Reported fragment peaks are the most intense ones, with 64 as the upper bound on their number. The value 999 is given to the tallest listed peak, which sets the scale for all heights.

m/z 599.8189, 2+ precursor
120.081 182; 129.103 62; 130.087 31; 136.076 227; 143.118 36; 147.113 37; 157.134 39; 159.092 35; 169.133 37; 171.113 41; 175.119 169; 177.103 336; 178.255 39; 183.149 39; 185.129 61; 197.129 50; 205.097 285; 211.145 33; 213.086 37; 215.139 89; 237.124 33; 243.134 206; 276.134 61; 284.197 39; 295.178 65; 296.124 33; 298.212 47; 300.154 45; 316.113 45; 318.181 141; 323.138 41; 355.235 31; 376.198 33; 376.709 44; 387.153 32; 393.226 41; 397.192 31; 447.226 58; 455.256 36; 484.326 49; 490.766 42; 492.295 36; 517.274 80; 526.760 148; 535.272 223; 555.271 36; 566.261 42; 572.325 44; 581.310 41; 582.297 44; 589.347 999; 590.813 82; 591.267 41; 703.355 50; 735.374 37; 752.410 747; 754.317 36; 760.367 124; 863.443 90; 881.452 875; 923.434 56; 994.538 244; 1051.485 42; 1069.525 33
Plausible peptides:
1) GFIEYPVFAR (almost certain, 99%)
Modified residues: none
Elemental formula: C59H83N13O14
Calculated monoisotopic mass: 1197.6182 Da
Precursor mass error: +4.2 ppm
Bond coverage: 7 of 9
Source protein: Uncharacterized protein (Moth_2280, Q2RG72)
Residues: 39-48
Precursor neutral mass: 1197.623 Da
Assignments: imm. F 120.081, imm. Y 136.076, int. PV-CO 169.133, y1 175.119, a2 177.103, int. PV 197.129, b2 205.097, int. IE-CO 215.139, int. IE 243.134, y5^2 295.178, b3 318.181, y3-NH3 376.198, y6^2 376.709, y3 393.226, b4 447.226, y4 492.295, y5-NH3 572.325, y5 589.347, prec-H2O^2 590.813, y6 752.410, y7-H2O 863.443, y7 881.452, y8 994.538

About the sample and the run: Sample: Moorella thermoacetica ATCC 39073. Experimental condition: strain: ATCC 39073. The proteins had been digested by trypsin. Fragmentation by HCD; spectra measured on Orbitrap Fusion Lumos.